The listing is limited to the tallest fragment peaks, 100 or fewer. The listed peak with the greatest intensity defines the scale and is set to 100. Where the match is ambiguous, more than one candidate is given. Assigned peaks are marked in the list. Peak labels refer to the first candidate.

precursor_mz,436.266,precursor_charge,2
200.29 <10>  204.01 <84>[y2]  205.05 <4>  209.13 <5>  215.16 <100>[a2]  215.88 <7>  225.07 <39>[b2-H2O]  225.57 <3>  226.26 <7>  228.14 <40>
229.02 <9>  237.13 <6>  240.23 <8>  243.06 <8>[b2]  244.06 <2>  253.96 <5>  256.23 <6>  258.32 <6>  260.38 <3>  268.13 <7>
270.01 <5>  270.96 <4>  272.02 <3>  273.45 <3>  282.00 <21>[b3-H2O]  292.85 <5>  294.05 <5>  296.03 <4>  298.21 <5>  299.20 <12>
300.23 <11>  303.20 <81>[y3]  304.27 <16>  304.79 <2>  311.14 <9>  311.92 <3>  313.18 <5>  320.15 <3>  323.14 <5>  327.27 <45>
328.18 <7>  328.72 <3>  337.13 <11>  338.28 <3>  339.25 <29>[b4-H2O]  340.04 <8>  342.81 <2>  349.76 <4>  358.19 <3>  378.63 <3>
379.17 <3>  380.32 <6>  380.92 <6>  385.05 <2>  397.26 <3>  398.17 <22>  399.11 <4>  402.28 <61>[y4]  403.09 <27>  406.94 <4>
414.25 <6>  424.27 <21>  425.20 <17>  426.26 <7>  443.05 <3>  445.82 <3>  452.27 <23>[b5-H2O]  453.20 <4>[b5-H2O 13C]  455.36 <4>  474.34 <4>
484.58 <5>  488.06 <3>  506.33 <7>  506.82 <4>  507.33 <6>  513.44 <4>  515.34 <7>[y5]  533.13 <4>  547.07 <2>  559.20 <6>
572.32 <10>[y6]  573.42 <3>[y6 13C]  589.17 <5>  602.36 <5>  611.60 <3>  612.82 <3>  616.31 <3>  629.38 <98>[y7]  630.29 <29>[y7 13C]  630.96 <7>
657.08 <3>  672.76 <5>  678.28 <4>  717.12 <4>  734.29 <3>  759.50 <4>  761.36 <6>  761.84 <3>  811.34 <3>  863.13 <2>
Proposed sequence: ELGGIVVGK, probability 0.99
PTMs: none | Intensity explained: 51% | Bond coverage: 6 of 8 | Order not shown by the fragments: E1-L2, G8-K9

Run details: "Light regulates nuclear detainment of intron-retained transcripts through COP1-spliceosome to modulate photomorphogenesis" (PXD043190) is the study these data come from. Sample source (organism): Arabidopsis thaliana. Protease for the digest: trypsin. Run on Orbitrap Fusion, fragmented with HCD. The fragment scans are low resolution (about ±0.5 m/z).